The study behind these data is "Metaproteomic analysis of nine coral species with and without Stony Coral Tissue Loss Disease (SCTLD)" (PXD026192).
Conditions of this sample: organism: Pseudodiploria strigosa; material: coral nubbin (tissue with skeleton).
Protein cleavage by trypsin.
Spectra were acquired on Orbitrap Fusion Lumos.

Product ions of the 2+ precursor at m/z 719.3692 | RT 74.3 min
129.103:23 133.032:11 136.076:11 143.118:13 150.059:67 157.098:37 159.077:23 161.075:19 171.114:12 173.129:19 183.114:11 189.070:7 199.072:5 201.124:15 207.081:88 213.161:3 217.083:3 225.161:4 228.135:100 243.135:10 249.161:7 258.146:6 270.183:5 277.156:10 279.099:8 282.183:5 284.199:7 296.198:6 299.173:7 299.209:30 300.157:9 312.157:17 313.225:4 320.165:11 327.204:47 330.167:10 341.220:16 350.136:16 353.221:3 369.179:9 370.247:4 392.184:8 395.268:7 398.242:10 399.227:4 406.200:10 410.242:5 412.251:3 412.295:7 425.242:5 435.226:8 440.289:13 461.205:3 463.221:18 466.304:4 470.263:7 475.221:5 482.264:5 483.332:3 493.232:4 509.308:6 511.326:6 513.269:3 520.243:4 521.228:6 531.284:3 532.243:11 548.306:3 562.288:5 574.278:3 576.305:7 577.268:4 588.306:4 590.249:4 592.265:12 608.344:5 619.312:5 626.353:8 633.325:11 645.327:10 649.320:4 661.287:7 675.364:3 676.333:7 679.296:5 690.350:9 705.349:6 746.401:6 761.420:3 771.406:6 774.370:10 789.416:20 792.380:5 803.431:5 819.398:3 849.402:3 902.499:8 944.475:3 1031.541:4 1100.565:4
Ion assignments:
y1	150.059
y2	207.081
y3	320.165
y6	649.320
b2	157.098
b3	228.135
b4	327.204
b5	440.289
b6	511.326
b7	626.353
b8	789.416
b9	902.499
b10	1031.541
y2-H2O	189.070
b7-H2O	608.344
b8-H2O	771.406
b11-H2O	1100.565
a2	129.103
a4	299.209
a5	412.295
a6	483.332
a8	761.420
internal-VA-CO	143.118
internal-VA	171.114
internal-SL-CO	173.129
internal-SL-H2O	183.114
internal-ES-H2O	199.072
internal-SL	201.124
internal-VI	213.161
internal-ES	217.083
internal-LE	243.135
internal-YL-CO	249.161
internal-SLG	258.146
internal-VAV	270.183
internal-YL	277.156
internal-DY	279.099
internal-AVI	284.199
internal-IAD	300.157
internal-LES-H2O	312.157
internal-LES	330.167
internal-ADY	350.136
internal-DYL	392.184
internal-VIAD	399.227
internal-YLE	406.200
internal-IADY	463.221
internal-YLES	493.232
internal-DYLE	521.228
Y immonium	136.076
Hits:
  GVAVIADYLESLGM (prob. 0.99)
Explained intensity: 68%
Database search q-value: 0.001
Observed mass: 1436.724 Da